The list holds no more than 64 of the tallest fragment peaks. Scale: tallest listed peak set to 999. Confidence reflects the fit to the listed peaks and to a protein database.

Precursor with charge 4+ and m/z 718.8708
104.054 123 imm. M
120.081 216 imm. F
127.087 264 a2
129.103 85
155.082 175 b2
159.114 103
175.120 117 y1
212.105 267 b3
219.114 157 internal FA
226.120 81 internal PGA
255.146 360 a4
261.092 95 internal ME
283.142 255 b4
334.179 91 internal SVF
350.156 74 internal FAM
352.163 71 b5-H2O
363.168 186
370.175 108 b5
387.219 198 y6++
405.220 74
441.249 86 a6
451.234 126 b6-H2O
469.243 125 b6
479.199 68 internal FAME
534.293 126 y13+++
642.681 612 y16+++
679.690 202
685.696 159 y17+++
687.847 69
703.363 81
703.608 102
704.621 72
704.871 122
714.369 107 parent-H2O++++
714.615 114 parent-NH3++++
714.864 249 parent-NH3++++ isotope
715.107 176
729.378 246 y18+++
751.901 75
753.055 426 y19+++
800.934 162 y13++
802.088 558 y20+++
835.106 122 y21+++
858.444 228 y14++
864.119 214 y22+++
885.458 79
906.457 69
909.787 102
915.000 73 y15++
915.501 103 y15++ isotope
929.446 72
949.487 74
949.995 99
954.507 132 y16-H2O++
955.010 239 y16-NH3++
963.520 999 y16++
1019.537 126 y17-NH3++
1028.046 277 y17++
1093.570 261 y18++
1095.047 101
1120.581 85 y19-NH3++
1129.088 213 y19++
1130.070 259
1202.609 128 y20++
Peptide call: GPGASVFAMEPLDVTGWRLDEALRER
Conf.: confident
Other contenders: none close
Mods: none; Calculated monoisotopic mass: 2871.4338 Da; Bond coverage: 14 of 25; Precursor neutral mass: 2871.454 Da; Residues the ladder does not order: G1-P2, V14-D20, E21-E25

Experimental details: Recorded for this sample: material: cells; genotype: wild type; treatment: electron donor: ethanol; dose: 20 mM; medium: sulfate basal medium with cobalt and vitamin B12; time: mid-exponential phase. Digestion: trypsin. Instrument: Orbitrap Exploris 480, HCD.